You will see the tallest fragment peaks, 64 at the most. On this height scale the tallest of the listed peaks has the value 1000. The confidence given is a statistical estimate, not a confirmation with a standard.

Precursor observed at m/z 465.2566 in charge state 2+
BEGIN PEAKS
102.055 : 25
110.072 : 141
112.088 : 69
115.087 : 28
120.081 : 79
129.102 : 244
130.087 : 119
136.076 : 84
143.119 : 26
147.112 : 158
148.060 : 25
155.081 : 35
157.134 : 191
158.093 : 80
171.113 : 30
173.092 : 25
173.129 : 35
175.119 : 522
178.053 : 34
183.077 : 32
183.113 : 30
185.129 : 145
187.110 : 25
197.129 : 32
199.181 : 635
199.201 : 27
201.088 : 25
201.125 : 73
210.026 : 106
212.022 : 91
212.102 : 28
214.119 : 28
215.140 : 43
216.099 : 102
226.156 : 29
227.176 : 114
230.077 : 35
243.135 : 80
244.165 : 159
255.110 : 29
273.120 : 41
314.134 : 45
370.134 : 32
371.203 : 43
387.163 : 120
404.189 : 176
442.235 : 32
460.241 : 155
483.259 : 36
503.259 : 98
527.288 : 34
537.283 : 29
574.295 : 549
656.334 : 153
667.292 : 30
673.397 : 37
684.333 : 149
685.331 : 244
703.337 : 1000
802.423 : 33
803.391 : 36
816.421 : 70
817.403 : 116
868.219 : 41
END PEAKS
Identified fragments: 175.119 is y1 +R, 404.189 is y3 +ND, 503.259 is y4 +V, 574.295 is y5 +A, 703.337 is y6 +E, 816.421 is y7 +L, 227.176 is b2 +LL, 158.093 is y1-NH3, 273.120 is y2-NH3, 387.163 is y3-NH3, 685.331 is y6-H2O, 199.181 is a2, 143.119 is internal AV-CO, 171.113 is internal AV, 173.092 is internal EA-CO, 183.077 is internal EA-H2O, 201.088 is internal EA, 214.119 is internal VN, 215.140 is internal LE-CO, 230.077 is internal ND, 243.135 is internal LE, 102.055 is immonium E, 112.088 is immonium R-NH3
Candidates:
1) LLEAVNDR | 99%
Modifications: none
Monoisotopic mass: 928.4978 Da
Precursor mass error: +0.9 ppm
Intensity explained: 57%
Bonds covered: 6 of 7
Protein: Protein PML (Pml, Q60953)
Observed mass: 928.499 Da
Residues the ladder does not order: N6-D7

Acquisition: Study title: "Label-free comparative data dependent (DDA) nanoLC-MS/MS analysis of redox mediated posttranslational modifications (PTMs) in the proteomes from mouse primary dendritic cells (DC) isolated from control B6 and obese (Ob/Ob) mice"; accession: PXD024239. Organism(s): Mus musculus. The study asks whether obesity and type 2 diabetes-like metabolic conditions increase glycation, glycoxidation and carbonylation of proteins in antigen presenting cells. Dendritic cells were isolated from leptin-deficient Ob/Ob mice and age-matched C57BL/6 controls in biological triplicates, and label-free bottom-up proteomics mapped redox-mediated post-translational modifications. Digested with trypsin. These spectra were measured on Q Exactive HF.